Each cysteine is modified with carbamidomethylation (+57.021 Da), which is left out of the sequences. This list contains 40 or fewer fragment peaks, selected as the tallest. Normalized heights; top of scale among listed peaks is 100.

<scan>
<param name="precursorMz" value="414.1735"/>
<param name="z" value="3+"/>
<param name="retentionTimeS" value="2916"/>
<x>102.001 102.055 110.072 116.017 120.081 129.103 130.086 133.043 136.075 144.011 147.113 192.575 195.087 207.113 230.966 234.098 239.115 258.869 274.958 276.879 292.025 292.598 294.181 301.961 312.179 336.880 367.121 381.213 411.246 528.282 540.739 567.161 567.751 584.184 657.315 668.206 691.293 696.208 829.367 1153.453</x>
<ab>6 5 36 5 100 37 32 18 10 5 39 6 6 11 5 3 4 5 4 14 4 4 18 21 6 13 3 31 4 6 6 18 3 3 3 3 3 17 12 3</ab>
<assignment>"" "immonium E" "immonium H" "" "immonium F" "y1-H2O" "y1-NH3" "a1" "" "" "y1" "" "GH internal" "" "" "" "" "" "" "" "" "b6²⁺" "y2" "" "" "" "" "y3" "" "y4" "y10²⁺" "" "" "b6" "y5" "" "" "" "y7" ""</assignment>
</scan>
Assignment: CGGHGDEFSFK
Confidence: 0.99
Mods: only the fixed ones | Theoretical neutral mass: 1239.4979 Da | Precursor error: +0.6 ppm | Backbone bonds with an ion: 7 of 10 | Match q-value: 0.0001 | Neutral mass: 1239.499 Da | Residues whose order the peaks leave open: G2-H4, G5-D6

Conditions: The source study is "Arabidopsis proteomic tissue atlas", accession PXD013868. Organism: Arabidopsis thaliana. Sample conditions: strain: Columbia-0; genotype: wild type. Proteins were subjected to digestion with trypsin. MS2 spectra: HCD, acquired on Q Exactive HF.